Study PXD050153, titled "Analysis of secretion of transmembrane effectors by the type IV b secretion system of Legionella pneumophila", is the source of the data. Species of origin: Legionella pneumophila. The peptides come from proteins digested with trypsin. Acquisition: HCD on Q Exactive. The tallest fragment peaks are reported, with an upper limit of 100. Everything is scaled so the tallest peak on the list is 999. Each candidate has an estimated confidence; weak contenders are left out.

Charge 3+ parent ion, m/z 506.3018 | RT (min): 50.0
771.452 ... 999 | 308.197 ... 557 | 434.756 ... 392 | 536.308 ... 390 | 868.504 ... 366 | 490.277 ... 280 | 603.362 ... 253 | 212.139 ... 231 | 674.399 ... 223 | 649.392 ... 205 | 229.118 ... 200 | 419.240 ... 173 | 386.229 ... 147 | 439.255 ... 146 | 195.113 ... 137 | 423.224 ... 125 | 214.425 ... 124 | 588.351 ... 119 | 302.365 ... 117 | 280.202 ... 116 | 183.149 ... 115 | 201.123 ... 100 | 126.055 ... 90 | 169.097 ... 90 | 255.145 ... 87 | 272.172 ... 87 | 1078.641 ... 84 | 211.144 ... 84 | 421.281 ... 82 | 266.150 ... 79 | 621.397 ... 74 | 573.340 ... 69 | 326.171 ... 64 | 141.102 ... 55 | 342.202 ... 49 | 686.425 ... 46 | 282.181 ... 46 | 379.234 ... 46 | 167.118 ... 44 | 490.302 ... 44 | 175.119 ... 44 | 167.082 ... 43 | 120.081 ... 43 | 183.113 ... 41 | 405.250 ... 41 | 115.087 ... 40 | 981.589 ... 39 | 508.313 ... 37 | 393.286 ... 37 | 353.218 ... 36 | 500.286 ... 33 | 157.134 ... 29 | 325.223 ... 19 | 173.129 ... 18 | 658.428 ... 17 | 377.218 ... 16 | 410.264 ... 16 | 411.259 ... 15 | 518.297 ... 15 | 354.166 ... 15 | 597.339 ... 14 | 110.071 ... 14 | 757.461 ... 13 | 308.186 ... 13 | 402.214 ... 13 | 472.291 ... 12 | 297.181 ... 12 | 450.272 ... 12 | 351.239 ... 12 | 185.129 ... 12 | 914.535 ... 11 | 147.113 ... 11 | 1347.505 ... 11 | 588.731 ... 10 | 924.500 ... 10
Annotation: y1 (175.119), y2 (272.172), y3 (419.240), y4 (490.277), y5 (603.362), y6 (674.399), y7 (771.452), y7^2 (386.229), y8 (868.504), y8^2 (434.756), y9 (981.589), y10 (1078.641), y11^2 (588.351), b2 (229.118), b3 (342.202), b4 (439.255), b5 (536.308), b6 (649.392), b9 (914.535), y2-NH3 (255.145), y3-NH3 (402.214), b5-H2O (518.297), a2 (201.123), a4 (411.259), a5 (508.313), a6 (621.397), int. PA-CO (141.102), int. AL-CO (157.134), int. PP-CO (167.118), int. PA (169.097), int. IP-CO (183.149), int. AL (185.129), int. PP (195.113), int. IP (211.144), int. PPA (266.150), int. PAL (282.181), int. IPP (308.197), int. DIP (326.171), int. PALA (353.218), int. LPPA (379.234), int. PPLP (405.250), int. IPPL (421.281), int. DIPP (423.224), int. PPALA (450.272), int. PALAF (500.286), int. PPLPPA (573.340), int. PPALAF (597.339), F immonium (120.081)
Assignment: IDIPPLPPALAFPR, 0.99
Theoretical neutral mass: 1515.8813 Da
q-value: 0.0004
Neutral mass: 1515.884 Da
Stretches of unproven order: I1-D2